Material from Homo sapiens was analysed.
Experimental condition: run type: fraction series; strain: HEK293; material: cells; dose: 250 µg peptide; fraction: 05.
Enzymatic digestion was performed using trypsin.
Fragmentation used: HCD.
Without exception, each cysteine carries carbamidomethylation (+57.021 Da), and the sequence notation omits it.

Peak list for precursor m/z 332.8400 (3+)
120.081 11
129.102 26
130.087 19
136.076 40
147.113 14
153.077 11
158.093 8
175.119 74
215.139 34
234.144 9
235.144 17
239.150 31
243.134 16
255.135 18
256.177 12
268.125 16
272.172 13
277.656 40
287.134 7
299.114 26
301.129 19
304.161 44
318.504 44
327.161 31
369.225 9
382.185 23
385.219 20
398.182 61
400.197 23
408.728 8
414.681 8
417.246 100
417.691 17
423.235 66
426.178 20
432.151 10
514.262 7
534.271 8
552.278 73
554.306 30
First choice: [Carbamyl]-HYVHLER
Certainty: 0.90
Could also be: none in contention
Modifications: carbamylation on the N-terminus
Order not fixed by the main ion series: H1-V3
Fragment annotation:
* 417.246 = y3+
* 175.119 = y1+
* 304.161 = y2+
* 136.076 = immonium Y
* 277.656 = y4++
* 327.161 = p-NH3+++
* 554.306 = y4+
* 400.197 = internal YVH
* 153.077 = a1+
* 158.093 = y1-NH3+
* 287.134 = y2-NH3+